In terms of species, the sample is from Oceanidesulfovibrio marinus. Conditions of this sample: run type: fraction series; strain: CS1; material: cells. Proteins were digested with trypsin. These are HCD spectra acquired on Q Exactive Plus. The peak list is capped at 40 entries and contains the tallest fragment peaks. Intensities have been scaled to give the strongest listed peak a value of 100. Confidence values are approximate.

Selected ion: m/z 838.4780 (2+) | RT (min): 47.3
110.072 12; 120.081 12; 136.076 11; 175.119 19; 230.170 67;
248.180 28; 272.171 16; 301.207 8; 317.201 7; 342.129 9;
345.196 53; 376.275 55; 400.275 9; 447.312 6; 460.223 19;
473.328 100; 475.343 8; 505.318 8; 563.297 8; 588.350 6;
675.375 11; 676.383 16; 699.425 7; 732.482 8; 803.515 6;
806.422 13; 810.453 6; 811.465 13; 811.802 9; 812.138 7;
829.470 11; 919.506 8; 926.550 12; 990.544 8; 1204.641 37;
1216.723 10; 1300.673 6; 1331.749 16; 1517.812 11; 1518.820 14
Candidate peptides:
1. (tmt)-N(deam)DGWGLAGSLVK(tmt) 0.99
Mods: a TMT 6/10/11-plex tag on the N-terminus, deamidation on N1 and a TMT 6/10/11-plex tag on K12; Chemical formula: C70[13C]8H124N16[15N]2O22; Mass error: +4.0 ppm; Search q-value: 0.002; Protein match: UDP-N-acetylmuramoyl-L-alanyl-D-glutamate--2,6-diaminopimelate ligase (murE, A0ABX6NE43); Observed mass: 1674.941 Da
Explained peaks: intact tag = 230.17; a1+ = 317.20; b1+ = 345.20; y1+ = 376.28; b2+ = 460.22; y2+ = 475.34; y5+ = 732.48; y6+ = 803.52; precursor-H2O++ = 829.47; y10+ = 1216.72; b11+ = 1300.67; y11+ = 1331.75